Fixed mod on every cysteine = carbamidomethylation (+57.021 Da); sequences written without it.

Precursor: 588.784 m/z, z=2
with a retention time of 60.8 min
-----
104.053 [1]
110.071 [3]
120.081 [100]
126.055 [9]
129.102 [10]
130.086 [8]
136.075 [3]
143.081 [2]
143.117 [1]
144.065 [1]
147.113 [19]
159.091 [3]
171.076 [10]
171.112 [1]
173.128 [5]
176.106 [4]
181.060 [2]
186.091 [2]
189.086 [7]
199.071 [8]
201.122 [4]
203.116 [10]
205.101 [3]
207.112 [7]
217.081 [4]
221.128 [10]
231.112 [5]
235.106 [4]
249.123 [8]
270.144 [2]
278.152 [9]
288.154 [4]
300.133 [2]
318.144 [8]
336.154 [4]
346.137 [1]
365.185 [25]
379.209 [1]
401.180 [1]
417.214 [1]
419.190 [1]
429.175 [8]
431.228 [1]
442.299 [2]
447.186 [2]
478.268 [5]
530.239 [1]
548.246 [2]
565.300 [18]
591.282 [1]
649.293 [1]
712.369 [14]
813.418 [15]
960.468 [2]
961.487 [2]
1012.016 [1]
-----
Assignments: 147.11 y1; 278.15 y2; 365.19 y3; 478.27 y4; 565.30 y5; 712.37 y6; 813.42 y7; 217.08 b2; 129.10 y1-H2O; 130.09 y1-NH3; 199.07 b2-H2O; 346.14 b3-H2O; 447.19 b4-H2O; 189.09 a2; 336.15 a3; 173.13 int. SI-CO; 201.12 int. SI; 207.11 int. SF-CO; 221.13 int. FT-CO; 231.11 int. FT-H2O; 235.11 int. SF; 249.12 int. FT; 270.14 int. SIS-H2O; 288.15 int. SIS; 104.05 immonium M; 120.08 immonium F
Proposed sequence: ESFTFSISMK
Reliability: near certain, 99%
Lower-ranked matches: none
Mods: none; Calculated monoisotopic mass: 1175.5533 Da; Intensity explained: 77%; Protein match: Lipoprotein (HMPREF9195_01444, A0AA87NQL0); Neutral mass: 1175.553 Da; Order taken from the database: E1-S2

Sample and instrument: Sample conditions: material: cell pellet. enzyme=trypsin. The peptides were measured on Q Exactive.